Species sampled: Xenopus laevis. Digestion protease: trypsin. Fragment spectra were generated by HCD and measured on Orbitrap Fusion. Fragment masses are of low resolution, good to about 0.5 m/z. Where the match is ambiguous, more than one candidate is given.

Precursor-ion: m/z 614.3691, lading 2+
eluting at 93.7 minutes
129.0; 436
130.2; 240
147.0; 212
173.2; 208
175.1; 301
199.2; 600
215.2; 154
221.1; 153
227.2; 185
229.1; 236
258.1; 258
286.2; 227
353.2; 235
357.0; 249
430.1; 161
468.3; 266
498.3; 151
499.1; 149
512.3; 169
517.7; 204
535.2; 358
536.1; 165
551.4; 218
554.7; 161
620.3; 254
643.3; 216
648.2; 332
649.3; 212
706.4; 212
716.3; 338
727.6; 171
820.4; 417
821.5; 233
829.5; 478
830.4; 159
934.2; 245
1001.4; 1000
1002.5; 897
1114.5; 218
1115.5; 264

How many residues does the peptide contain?
A total of 11 residues.

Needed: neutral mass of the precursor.
1226.724 Da, obtained as 2 × (m/z − 1.00728).

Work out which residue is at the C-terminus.
Arginine, written R.

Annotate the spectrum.
175.1 -> y1, 199.2 -> a2, 227.2 -> b2, 498.3 -> y4-H2O, 512.3 -> b5, 716.3 -> y6, 829.5 -> y7, 830.4 -> y7 M+1, 1001.4 -> y9, 1114.5 -> y10

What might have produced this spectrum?
ILGDLSLEVLR (99%)